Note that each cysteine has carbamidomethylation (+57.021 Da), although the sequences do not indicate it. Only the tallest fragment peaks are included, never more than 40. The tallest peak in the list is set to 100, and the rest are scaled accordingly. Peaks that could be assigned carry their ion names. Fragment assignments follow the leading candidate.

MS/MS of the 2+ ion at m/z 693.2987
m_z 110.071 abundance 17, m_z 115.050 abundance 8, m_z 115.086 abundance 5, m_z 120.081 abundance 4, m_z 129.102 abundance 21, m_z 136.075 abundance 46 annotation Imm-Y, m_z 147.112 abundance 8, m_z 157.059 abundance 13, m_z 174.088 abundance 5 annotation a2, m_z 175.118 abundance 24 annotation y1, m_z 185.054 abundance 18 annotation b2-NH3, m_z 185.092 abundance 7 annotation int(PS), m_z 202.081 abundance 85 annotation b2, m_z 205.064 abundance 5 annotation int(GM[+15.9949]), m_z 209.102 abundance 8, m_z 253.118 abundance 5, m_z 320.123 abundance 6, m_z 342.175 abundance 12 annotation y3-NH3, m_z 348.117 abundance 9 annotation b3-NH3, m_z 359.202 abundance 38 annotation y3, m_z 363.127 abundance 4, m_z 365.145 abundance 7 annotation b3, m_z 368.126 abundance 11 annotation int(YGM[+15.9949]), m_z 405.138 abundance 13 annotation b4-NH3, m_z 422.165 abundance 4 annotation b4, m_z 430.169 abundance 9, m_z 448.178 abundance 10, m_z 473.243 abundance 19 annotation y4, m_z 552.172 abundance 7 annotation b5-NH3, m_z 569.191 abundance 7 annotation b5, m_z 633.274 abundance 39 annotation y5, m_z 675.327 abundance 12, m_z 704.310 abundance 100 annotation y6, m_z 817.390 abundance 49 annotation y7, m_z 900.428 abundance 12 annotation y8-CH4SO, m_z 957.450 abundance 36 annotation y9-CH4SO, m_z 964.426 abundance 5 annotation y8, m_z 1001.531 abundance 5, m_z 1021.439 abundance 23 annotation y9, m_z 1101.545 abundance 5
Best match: SNYGM[+15.9949]IACNPSR
Match confidence: confident, 99%
Other candidates: none
Calculated monoisotopic mass: 1384.5864 Da
Mass error: -2.5 ppm
Matched intensity: 81%
Cleavages seen: 9 of 11
From protein: Fatty acid synthase subunit beta (DASC09_062620, A0AAV5QXV4)
Residues: 1869-1880
Stretches of unproven order: S1-N2, P10-S11

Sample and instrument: The specimen is from Saccharomycopsis capsularis. Recorded for this sample: strain: NRRL Y-17639; genotype: tRNA-Leu(CAG) deletion; material: cells; treatment: sporulation condition; medium: YM agar; time: 24 days at 25 °C. Digested with trypsin. MS/MS acquired on Q Exactive. Fragment m/z values are singly charged equivalents where a charge could be assigned, and as recorded otherwise.